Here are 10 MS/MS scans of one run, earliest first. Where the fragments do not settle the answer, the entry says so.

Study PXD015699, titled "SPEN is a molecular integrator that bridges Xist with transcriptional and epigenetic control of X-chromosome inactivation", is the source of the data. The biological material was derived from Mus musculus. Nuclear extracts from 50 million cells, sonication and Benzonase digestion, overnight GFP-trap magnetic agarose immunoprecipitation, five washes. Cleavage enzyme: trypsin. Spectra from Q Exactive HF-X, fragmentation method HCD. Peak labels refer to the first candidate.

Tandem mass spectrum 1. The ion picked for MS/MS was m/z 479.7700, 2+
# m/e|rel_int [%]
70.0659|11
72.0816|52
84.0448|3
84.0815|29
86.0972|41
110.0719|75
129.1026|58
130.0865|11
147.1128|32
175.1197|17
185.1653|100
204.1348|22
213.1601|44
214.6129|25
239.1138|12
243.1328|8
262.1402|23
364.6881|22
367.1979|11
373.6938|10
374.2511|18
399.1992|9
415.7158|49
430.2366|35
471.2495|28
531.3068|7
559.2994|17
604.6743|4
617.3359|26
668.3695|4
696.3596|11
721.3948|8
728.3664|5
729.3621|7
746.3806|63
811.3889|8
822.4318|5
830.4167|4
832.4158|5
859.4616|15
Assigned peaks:
175.12 → y1
374.25 → y3
617.34 → y5
746.38 → y6
373.69 → y6²⁺
859.46 → y7
430.24 → y7²⁺
213.16 → b2
728.37 → y6-H2O
729.36 → y6-NH3
364.69 → y6-H2O²⁺
696.36 → b6-NH3
185.17 → a2
243.13 → int LE
72.08 → imm(V)
84.04 → imm(E-H2O)
84.08 → imm(K-NH3)
86.10 → imm(L/I)
Peptide: VLEQDKAR
Estimated probability: 0.85
Molecular formula: C40H71N13O14; From protein: Desmoplakin (Dsp, E9Q557); Order not fixed by the main ion series: Q4-D5, K6-A7

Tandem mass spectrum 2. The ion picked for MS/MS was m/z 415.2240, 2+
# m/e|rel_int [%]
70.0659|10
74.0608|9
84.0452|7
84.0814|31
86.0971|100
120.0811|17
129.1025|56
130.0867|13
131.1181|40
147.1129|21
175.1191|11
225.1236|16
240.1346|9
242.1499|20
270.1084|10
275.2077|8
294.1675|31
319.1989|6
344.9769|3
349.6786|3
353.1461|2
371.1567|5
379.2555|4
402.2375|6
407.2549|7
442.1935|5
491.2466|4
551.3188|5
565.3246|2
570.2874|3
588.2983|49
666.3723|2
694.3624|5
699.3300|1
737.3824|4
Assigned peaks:
147.11 → y1
319.20 → y3
491.25 → y5
588.30 → y6
242.15 → b2
129.10 → y1-H2O
130.09 → y1-NH3
570.29 → y6-H2O
699.33 → y7-NH3
349.68 → y7-H2O²⁺
225.12 → b2-NH3
270.11 → int PGD
371.16 → int PGDT
442.19 → int PGDTA
70.07 → imm(P)
74.06 → imm(T)
84.05 → imm(Q-NH3)
84.08 → imm(K-NH3)
86.10 → imm(L/I)
Peptide: LQPGDTAK
Estimated probability: 0.85
Molecular formula: C35H60N10O13; From protein: Pre-mRNA-processing factor 6 (Prpf6, Q91YR7); Order not fixed by the main ion series: L1-Q2, G4-D5, T6-A7
Another precursor seems to contribute: RHLTGEFEKK/3 at m/z 415.56, with y2 275.21, b2 294.17, b3 407.25, y4 551.32, b5 565.32, b6 694.36, y6 737.38

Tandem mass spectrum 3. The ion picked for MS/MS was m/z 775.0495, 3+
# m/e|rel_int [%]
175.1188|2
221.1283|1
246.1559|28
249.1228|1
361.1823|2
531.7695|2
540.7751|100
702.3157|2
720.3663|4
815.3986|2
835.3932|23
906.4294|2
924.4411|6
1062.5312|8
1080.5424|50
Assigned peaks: none
Peptide: no peptide assigned

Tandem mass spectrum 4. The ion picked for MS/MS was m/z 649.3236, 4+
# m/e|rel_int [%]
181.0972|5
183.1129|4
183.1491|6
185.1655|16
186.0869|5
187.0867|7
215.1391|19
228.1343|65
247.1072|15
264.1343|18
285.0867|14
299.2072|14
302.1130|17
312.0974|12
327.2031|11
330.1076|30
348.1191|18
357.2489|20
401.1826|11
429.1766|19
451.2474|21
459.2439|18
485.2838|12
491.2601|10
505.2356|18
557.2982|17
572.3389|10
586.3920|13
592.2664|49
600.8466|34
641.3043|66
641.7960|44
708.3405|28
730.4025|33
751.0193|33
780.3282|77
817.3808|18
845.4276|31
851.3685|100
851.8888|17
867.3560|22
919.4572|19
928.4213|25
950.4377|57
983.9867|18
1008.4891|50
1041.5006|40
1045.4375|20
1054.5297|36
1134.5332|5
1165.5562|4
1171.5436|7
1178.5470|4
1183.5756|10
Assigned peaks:
357.25 → y3
919.46 → y16²⁺
983.99 → y17²⁺
1041.50 → y18²⁺
1134.53 → y19²⁺
228.13 → b3
327.20 → b4
299.21 → a4
Peptide: GGLVWDENSSDGRYVKENCKPLK
Estimated probability: 0.90
Molecular formula: C112H176N32O37S; From protein: Dual specificity protein kinase CLK3 (Clk3, O35492); Order not fixed by the main ion series: G1-L3, N8-K20, P21-K23
Another precursor seems to contribute: QYYDGTIFHR/2 at m/z 650.31, with y3 459.24, y6 730.40, y7 845.43, y8 1008.49

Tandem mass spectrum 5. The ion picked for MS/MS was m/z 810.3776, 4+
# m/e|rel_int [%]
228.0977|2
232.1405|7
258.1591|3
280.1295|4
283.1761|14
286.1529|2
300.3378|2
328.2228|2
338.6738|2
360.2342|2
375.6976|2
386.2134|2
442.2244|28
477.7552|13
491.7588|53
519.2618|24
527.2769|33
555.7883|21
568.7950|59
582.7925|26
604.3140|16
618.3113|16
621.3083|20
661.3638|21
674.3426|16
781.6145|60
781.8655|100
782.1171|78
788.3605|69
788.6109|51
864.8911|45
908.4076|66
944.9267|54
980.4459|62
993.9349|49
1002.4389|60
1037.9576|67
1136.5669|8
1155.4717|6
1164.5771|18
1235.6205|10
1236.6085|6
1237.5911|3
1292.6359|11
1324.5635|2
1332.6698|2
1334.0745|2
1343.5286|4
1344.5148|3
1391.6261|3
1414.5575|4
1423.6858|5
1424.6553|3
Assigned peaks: none
Peptide: unassigned

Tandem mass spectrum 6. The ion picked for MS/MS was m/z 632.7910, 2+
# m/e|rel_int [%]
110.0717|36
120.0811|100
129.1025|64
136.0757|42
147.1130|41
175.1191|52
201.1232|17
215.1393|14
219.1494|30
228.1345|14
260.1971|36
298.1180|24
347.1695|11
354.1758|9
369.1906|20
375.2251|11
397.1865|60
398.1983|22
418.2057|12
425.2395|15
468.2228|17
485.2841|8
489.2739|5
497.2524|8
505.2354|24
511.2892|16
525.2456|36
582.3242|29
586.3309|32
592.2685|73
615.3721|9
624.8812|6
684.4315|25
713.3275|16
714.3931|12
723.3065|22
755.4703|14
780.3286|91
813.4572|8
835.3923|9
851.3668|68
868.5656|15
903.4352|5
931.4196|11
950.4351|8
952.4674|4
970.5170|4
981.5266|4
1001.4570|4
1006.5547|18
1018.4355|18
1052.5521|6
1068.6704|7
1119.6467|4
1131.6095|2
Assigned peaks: none
Peptide: no peptide assigned

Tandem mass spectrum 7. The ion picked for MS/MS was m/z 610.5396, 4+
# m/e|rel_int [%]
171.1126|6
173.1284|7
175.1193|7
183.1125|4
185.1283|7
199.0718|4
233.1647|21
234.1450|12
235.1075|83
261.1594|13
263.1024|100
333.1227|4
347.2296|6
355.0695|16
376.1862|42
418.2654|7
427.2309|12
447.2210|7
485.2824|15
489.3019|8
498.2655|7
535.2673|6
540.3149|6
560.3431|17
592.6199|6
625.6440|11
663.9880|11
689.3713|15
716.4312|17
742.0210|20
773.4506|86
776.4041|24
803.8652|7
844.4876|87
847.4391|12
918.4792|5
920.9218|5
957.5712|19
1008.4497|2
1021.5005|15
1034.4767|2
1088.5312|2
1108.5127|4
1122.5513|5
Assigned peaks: none
Peptide: unidentified
Several fragments fit a peptide of similar m/z: DFLAGGVAAAISK/2 at m/z 610.34, with y2 234.15, b2 263.10, y3 347.23, b3 376.19, y4 418.27, b4 447.22, y5 489.30, y6 560.34, y8 716.43, y9 773.45, y10 844.49, y11 957.57

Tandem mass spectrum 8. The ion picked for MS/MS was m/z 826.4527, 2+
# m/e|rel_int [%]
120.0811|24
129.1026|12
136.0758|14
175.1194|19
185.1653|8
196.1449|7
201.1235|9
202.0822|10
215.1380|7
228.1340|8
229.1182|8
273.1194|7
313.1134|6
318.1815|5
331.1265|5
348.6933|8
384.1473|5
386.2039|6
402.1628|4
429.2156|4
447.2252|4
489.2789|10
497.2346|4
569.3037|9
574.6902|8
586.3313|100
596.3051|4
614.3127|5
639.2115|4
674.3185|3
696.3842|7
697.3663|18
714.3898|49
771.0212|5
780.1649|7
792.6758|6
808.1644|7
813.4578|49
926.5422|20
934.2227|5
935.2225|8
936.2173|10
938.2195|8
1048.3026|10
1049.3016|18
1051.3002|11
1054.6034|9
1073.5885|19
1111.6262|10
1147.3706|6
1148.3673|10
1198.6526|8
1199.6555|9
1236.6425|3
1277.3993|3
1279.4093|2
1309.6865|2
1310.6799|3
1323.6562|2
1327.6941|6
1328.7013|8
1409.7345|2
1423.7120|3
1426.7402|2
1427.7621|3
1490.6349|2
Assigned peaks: none
Peptide: no reliable match

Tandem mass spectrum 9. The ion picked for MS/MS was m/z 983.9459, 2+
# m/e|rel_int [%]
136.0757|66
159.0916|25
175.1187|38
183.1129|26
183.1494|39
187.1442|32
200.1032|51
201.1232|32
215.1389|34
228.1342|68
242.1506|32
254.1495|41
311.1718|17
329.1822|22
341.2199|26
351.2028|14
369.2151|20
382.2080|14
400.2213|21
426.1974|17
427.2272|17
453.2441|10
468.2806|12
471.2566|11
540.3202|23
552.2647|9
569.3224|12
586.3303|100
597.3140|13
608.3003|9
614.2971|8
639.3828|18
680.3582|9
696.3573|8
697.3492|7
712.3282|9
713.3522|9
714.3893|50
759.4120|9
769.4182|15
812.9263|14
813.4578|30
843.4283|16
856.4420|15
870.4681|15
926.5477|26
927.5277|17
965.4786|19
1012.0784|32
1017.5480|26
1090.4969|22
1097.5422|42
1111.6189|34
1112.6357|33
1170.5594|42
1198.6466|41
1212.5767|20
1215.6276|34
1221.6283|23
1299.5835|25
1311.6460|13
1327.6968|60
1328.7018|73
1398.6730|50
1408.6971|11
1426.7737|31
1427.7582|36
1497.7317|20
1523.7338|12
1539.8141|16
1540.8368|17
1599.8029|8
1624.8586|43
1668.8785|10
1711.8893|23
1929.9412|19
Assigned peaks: none
Peptide: unknown

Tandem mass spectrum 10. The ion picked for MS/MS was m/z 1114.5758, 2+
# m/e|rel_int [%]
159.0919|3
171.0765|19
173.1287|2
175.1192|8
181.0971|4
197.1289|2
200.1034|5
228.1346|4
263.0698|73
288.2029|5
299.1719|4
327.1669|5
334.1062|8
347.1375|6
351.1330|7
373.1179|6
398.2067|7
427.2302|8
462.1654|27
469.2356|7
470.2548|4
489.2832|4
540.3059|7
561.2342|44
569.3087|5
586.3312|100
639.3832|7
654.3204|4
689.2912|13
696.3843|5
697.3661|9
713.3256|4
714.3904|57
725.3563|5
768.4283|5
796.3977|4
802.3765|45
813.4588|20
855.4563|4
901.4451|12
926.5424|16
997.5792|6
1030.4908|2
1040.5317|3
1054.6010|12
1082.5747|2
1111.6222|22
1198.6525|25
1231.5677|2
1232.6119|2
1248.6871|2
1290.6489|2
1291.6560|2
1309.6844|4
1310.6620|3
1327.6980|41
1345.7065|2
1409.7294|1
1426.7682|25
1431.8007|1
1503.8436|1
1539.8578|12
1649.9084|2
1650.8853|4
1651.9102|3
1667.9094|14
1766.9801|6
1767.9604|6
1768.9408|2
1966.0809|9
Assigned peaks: none
Peptide: unidentified